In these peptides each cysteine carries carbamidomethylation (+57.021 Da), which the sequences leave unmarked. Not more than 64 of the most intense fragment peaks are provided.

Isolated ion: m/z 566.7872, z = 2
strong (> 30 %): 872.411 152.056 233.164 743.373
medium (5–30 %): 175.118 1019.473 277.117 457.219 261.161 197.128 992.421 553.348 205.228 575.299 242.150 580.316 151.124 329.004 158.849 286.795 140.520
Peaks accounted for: y6 at 872.411 | a2 at 233.164 | y5 at 743.373 | y1 at 175.118 | y7 at 1019.473 | int(FE) at 277.117 | b2 at 261.161 | y4 at 580.316
Suggested sequence: IFEYIYER, confident, 99%
Modifications: none; Chemical formula: C55H77N11O15; Monoisotopic mass: 1131.5601 Da; Explained intensity: 66%; Backbone bonds with an ion: 5 of 7; Stretches of unproven order: I5-E7

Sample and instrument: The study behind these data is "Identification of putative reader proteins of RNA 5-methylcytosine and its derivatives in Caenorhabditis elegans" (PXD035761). Organism: Caenorhabditis elegans. Experimental condition: material: whole worm lysate, RNA bait pulldown; time: gravid adult; medium: NGM plates with E. coli HB101. Digestion was done with trypsin. The instrument used was Q Exactive. The peak lists were processed by MaxQuant, which moves fragments of known charge to their 1+ m/z.